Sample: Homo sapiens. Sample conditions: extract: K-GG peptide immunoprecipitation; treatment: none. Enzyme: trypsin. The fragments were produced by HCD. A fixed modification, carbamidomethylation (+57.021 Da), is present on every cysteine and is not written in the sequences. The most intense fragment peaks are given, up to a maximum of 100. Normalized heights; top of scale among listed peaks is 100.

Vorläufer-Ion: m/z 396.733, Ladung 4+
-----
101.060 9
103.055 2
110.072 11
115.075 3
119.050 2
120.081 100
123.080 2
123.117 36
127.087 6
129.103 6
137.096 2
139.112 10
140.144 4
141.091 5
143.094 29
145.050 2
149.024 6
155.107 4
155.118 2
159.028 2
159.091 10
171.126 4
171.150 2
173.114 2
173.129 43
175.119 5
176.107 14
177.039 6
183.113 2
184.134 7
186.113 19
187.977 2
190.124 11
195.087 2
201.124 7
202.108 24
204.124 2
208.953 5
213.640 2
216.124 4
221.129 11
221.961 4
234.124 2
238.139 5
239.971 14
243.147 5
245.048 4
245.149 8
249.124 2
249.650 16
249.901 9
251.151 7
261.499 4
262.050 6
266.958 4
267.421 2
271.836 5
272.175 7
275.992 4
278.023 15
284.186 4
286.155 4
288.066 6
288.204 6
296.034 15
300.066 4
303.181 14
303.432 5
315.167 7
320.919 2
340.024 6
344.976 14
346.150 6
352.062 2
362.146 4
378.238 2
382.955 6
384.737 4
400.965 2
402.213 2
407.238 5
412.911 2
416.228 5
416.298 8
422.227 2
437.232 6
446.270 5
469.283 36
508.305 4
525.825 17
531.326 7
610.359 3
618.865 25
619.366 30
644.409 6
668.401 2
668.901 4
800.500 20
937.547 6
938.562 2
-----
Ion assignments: 110.072: H immonium, 120.081: F immonium, 159.091: W immonium, 175.119: y1, 221.129: a2, 249.124: b2, 288.204: y2, 407.238: int. LHGV, 412.911: y10 3+, 416.298: y3, 437.232: int. WLH, 469.283: y8 2+, 525.825: y9 2+, 531.326: y4, 618.865: y10 2+, 619.366: y10 2+ M+1, 644.409: y5, 668.401: y11 2+, 800.500: y7
Ranked matches:
1) FTVWLHGVLDKLR	0.99
PTMs: none; Calculated monoisotopic mass: 1582.8984 Da; Cleavages seen: 10 of 12; Protein: Zinc finger CCCH domain-containing protein 14 (ZC3H14, Q6PJT7); Position in protein: 62-74; Protein's organism: Homo sapiens; Measured neutral mass: 1582.903 Da; Order taken from the database: F1-T2, G7-V8